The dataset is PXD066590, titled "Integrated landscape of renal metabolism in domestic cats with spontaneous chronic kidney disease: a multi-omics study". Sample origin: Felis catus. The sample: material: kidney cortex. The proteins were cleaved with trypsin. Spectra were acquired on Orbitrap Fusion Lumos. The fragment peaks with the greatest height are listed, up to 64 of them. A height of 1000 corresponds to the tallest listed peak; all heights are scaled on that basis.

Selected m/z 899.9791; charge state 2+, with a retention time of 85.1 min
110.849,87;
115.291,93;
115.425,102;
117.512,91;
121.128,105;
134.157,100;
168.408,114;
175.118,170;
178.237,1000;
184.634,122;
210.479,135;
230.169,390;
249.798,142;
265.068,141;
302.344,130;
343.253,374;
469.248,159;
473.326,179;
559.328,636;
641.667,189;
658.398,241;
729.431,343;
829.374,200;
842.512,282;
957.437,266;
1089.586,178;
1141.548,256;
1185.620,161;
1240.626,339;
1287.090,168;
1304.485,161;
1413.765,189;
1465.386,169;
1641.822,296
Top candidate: [TMT6plex]-LTDVAIGAPGEQENR - 99%
PTMs: a TMT 6/10/11-plex tag on the N-terminus; Elemental formula: C73[13C]4H128N21[15N]O27; Precursor error: +0.7 ppm; Matched intensity: 45%; Bond coverage: 7 of 14
Fragment assignments:
559.328  b3
230.169  cleaved tag
343.253  b1
729.431  b5
1240.626  y12
842.512  b6
957.437  y9
1141.548  y11
658.398  b4
829.374  y7
175.118  y1